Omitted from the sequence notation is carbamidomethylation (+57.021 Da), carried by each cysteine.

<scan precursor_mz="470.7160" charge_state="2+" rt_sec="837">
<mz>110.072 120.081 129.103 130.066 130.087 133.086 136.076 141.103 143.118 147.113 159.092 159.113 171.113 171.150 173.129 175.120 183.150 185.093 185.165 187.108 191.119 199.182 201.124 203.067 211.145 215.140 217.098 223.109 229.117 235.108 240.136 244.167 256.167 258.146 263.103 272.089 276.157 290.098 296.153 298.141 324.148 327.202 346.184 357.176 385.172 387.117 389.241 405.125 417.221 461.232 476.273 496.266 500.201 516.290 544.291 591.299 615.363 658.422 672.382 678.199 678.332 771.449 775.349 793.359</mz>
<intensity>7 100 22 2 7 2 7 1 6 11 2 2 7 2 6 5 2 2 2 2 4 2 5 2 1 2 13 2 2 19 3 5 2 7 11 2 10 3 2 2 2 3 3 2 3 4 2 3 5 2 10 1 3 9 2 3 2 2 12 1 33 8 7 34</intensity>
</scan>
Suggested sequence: FDSDSIEK 99%
Elemental formula: C40H61N9O17
Calculated mass: 939.4185 Da
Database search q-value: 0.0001
Protein match: Mesencephalic astrocyte-derived neurotrophic factor precursor (manf, Q08CA7)
Position in protein: 49-56
Species: Danio rerio
Order taken from the database: none
Assignments: 147.113 y1; 276.157 y2; 389.241 y3; 476.273 y4; 591.299 y5; 296.153 y5++; 678.332 y6; 793.359 y7; 263.103 b2; 129.103 y1-H2O; 130.087 y1-NH3; 258.146 y2-H2O; 775.349 y7-H2O; 235.108 a2; 173.129 int(SI-CO); 201.124 int(SI); 203.067 int(DS); 272.089 int(SDS-H2O); 290.098 int(SDS); 405.125 int(DSDS); 120.081 imm F
Likely co-fragmented peptide: AVVGVVAGGGR [z=2] - 171.113 b2; 175.120 y1; 327.202 b4; 346.184 y4; 417.221 y5; 516.290 y6; 615.363 y7; 672.382 y8; 771.449 y9

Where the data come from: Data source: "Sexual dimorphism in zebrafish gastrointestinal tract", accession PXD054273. Sample from Danio rerio. Sample conditions: material: gastrointestinal tract. Peptides were produced with trypsin as the protease. How were the spectra acquired? On Q Exactive HF, using HCD.